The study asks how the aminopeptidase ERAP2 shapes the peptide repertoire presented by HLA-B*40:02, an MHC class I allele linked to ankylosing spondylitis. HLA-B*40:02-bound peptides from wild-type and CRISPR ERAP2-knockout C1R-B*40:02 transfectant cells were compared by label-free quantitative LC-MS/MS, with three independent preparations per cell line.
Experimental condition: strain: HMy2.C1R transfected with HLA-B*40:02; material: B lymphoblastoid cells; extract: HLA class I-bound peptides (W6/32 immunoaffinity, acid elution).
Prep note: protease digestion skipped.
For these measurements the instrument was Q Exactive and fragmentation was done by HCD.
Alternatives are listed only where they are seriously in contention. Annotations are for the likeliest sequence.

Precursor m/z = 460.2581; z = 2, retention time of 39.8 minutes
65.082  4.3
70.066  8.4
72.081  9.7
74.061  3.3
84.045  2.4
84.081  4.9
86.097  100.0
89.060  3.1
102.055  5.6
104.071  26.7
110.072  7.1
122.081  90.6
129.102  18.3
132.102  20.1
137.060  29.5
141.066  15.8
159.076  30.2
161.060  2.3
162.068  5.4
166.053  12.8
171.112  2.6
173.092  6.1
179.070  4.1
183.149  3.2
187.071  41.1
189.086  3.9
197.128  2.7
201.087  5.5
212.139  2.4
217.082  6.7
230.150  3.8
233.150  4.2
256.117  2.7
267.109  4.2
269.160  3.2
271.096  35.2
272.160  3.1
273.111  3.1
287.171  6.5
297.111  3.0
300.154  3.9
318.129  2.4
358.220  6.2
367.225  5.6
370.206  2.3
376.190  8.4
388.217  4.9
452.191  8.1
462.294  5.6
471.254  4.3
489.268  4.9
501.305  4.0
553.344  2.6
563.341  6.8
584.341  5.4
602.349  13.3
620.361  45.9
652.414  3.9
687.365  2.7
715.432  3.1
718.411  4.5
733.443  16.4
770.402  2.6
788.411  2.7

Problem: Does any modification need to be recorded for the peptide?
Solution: None to report.

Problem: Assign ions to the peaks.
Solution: 132.10 is y1; 233.15 is y2; 462.29 is y4; 563.34 is y5; 620.36 is y6; 733.44 is y7; 367.23 is y7^2; 187.07 is b2; 300.15 is b3; 687.37 is b7; 788.41 is b8; 602.35 is y6-H2O; 715.43 is y7-H2O; 358.22 is y7-H2O^2; 770.40 is b8-H2O; 159.08 is a2; 272.16 is a3; 171.11 is int IG; 212.14 is int TK-H2O; 230.15 is int TK; 269.16 is int GTK-H2O; 287.17 is int GTK; 388.22 is int GTKT; 74.06 is T immonium; 84.05 is E-H2O immonium; 84.08 is K-NH3 immonium; 86.10 is L/I immonium; 102.06 is E immonium

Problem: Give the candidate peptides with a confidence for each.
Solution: GEIGTKTTL [near certain]

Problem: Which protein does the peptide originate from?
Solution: RuvB-like 1 (RUVBL1, Q9Y265), residues 395 to 403.

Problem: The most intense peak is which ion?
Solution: m/z 86.097, ion L/I immonium, the immonium ion of leucine or isoleucine.